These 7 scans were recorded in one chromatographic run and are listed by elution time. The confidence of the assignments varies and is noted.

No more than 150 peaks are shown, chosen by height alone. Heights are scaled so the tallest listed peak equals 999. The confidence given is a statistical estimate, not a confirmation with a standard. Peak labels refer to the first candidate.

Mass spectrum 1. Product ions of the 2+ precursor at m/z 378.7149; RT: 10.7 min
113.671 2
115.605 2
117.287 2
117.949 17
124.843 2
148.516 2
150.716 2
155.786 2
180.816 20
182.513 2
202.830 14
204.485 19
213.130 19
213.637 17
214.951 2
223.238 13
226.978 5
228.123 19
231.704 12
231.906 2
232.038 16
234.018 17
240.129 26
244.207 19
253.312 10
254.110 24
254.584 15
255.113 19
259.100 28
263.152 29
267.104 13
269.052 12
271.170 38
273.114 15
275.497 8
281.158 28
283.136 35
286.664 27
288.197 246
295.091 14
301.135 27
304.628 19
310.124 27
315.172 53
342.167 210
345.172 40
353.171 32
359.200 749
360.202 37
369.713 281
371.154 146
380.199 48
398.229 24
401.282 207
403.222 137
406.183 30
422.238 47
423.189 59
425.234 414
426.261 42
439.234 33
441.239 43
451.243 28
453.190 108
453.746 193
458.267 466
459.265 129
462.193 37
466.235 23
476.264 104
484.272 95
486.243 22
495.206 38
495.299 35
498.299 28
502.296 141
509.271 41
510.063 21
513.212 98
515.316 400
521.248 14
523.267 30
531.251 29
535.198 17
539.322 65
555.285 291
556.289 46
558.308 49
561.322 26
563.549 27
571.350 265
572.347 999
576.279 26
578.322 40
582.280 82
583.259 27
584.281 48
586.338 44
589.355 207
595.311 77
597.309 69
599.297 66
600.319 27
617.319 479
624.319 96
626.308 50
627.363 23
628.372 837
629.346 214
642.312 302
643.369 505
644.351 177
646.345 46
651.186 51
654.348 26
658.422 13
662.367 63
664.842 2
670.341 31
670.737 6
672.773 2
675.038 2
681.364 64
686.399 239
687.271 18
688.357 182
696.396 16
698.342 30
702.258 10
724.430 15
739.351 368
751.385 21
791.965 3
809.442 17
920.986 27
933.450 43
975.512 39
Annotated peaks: 359.200 y3 +PSR | 458.267 y4 +V | 571.350 y5 +I | 628.372 y6 +G | 441.239 y4-NH3 | 281.158 b3-H2O | 271.170 a3 | 369.713 precursor-H2O++ | 360.202 y3 13C
Top candidate: QGIVPSR (confidence 0.90)
Chemical formula: C32H57N11O10
Precursor error: -18.1 ppm

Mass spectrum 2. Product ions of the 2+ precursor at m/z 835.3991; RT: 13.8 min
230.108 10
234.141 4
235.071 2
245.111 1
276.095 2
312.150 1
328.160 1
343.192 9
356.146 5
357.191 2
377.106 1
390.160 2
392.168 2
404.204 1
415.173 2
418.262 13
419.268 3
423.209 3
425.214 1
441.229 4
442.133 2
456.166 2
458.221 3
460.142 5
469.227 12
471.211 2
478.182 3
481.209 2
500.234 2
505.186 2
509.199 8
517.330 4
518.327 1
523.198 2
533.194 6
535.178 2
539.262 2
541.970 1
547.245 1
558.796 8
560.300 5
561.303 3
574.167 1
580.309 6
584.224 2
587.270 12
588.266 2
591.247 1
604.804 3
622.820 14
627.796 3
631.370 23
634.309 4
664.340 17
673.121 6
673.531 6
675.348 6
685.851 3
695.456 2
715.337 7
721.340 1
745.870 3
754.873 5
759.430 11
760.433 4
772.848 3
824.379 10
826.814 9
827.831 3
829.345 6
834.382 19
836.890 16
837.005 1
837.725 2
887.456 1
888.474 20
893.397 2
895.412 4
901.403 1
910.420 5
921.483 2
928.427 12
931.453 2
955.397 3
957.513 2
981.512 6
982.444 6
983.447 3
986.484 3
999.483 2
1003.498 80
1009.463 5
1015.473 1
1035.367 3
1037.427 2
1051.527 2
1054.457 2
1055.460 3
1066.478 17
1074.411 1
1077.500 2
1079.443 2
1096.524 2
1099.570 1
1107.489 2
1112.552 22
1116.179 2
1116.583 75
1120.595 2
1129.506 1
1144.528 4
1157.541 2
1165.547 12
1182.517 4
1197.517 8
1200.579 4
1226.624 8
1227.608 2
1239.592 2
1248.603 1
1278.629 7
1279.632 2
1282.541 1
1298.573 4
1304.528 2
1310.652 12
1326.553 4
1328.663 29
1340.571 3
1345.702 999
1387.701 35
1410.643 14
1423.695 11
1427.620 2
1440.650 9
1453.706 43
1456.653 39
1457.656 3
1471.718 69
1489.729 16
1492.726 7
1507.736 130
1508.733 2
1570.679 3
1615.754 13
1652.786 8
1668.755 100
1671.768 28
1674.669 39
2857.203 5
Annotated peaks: no assignments
Top candidate: no peptide assigned

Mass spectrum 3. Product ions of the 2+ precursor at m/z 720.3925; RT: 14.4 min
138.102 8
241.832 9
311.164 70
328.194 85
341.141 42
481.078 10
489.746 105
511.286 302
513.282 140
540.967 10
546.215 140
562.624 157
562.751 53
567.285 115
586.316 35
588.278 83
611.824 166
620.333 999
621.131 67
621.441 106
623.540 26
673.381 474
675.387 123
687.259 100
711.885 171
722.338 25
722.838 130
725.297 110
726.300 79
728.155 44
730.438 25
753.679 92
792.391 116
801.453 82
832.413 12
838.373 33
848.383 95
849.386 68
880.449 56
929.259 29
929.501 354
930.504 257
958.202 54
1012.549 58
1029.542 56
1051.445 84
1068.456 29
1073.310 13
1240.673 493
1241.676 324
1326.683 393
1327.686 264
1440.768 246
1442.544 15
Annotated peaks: 673.381 y6 | 801.453 y7 +Q | 929.501 y8 +Q | 620.333 y11++ +PNV | 1326.683 y12 +S | 511.286 b5 | 328.194 y6-H2O++ | 611.824 y11-NH3++ | 711.885 precursor-NH3++ | 567.285 internal PNVQQ | 930.504 y8 13C | 1327.686 y12 13C
Top candidate: ISPNVQQPQTTVK (confidence 0.55)

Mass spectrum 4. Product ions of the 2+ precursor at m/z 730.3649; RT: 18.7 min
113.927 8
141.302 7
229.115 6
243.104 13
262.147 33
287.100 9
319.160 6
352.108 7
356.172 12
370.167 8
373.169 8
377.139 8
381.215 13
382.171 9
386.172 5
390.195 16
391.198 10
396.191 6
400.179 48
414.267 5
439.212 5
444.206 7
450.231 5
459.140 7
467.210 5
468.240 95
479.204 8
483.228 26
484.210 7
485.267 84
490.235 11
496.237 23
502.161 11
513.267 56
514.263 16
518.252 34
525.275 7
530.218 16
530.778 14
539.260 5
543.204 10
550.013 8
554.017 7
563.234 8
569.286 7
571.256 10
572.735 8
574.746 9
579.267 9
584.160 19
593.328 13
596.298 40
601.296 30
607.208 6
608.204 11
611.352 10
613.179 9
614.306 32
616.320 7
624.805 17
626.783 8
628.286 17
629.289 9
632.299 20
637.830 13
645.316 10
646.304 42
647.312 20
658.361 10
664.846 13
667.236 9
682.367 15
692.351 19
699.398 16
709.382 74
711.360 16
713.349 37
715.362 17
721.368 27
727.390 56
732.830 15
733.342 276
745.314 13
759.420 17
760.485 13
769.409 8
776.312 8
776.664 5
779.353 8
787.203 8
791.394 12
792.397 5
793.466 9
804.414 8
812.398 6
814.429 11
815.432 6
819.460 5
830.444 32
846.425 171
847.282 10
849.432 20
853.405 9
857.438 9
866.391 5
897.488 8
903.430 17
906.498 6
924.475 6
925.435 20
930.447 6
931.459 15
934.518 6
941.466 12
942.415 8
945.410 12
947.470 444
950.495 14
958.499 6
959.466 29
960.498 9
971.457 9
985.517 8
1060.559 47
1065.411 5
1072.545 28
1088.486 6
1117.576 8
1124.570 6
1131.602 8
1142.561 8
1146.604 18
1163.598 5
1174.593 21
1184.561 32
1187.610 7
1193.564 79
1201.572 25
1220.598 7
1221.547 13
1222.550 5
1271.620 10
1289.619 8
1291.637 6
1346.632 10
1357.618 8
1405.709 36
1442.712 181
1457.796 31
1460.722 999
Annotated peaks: 646.304 y6 | 959.466 y9 +DVV | 1174.593 y11 +SK | 229.115 b2 +DI | 373.169 b4 +GS | 715.362 b7 +KDV | 814.429 b8 +V | 721.368 precursor-H2O++ | 647.312 y6 13C | 815.432 b8 13C
Top candidate: DIGSKDVVGEPSEK (confidence 0.55)

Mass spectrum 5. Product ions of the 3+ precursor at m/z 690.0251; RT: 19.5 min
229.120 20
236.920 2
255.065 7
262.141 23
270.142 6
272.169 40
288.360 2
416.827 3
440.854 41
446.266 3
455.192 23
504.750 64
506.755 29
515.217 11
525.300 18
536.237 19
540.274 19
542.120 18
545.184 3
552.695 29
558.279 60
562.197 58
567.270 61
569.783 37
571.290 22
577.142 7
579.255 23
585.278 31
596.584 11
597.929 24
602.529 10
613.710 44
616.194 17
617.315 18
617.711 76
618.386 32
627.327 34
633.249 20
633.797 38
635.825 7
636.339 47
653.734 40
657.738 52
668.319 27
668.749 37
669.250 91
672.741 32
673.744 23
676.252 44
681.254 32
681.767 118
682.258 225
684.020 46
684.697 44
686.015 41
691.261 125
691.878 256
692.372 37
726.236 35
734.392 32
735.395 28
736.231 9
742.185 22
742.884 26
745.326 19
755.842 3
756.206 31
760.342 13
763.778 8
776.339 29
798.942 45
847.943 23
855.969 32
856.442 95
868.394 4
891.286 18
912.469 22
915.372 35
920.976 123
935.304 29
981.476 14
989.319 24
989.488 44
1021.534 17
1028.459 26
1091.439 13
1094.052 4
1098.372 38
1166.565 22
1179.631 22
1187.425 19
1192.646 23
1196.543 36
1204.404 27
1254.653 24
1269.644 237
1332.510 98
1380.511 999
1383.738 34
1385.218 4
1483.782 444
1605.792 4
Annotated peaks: 272.169 y2 +PR | 506.755 y9++ | 1269.644 y12 +IGS | 691.878 y13++ +I | 1483.782 y14 +T | 798.942 y15++ +I | 855.969 y16++ +N | 229.120 b2 +EV | 585.278 b5 +ENI | 569.783 y11-H2O++ | 567.270 b5-H2O | 668.319 b6-H2O | 684.020 precursor-H2O+++
Top candidate: EVENITIIGSTATSDHKPR (confidence 0.75)

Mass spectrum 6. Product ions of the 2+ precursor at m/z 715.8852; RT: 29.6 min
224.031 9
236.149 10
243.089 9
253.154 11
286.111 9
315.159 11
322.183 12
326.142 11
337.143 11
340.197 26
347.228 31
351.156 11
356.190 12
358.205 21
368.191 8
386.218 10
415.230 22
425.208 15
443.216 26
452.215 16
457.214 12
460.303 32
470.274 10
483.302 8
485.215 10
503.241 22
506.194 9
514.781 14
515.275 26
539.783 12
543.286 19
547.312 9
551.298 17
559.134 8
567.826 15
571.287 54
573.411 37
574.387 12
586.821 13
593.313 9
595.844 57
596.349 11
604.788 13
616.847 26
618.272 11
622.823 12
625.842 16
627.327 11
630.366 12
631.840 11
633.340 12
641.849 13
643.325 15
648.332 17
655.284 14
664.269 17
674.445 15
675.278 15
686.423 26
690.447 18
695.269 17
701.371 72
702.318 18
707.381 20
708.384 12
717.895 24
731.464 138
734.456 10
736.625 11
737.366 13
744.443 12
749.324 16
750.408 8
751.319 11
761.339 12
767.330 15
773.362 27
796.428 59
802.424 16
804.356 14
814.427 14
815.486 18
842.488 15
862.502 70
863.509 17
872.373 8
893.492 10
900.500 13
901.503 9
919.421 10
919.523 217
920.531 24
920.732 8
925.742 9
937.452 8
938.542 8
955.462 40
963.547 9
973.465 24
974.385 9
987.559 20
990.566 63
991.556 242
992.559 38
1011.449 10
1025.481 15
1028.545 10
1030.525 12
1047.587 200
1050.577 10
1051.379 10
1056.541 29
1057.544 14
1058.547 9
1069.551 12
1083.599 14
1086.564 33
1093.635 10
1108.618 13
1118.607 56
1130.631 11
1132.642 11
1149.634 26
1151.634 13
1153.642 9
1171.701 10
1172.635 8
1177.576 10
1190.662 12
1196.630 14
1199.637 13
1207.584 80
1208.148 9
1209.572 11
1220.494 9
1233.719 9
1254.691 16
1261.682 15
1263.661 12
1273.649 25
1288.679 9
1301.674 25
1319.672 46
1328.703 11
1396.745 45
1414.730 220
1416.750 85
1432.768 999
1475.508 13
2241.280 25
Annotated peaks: no assignments
Top candidate: unidentified

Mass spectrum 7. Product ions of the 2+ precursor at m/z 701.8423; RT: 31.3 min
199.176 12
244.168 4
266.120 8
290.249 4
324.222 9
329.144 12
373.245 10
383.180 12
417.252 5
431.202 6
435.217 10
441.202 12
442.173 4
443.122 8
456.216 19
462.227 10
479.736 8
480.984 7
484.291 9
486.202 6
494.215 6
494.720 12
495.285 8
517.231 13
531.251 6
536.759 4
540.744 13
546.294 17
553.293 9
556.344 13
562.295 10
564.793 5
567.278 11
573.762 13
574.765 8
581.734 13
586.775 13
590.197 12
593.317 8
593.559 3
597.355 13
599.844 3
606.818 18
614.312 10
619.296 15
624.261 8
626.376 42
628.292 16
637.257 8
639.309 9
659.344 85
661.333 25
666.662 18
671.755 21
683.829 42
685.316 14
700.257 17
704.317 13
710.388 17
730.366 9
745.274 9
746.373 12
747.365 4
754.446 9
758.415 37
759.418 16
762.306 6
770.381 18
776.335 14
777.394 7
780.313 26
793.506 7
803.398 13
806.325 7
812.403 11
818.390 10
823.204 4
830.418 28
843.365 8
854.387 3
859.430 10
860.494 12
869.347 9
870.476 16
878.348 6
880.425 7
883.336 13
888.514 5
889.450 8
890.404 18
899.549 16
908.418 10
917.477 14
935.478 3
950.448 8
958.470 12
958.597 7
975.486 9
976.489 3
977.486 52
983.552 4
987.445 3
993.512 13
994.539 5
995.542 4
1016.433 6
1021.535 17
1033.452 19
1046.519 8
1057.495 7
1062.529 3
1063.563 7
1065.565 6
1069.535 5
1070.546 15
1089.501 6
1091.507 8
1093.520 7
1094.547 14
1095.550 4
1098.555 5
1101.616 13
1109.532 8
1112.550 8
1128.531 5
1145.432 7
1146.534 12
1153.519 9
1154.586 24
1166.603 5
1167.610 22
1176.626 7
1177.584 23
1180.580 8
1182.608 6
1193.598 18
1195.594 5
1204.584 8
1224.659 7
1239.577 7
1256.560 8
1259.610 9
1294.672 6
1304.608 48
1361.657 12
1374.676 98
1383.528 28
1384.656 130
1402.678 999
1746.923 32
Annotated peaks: no assignments
Top candidate: not identified

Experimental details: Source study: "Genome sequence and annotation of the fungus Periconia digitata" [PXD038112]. The biological source of the sample is Periconia digitata. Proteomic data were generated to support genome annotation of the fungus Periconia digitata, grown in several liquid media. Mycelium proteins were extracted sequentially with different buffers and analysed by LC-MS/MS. Sample conditions: strain: Y3 (CNCM I-4278); material: mycelium. Proteolytic enzyme: trypsin. The mass spectrometer was timsTOF Pro.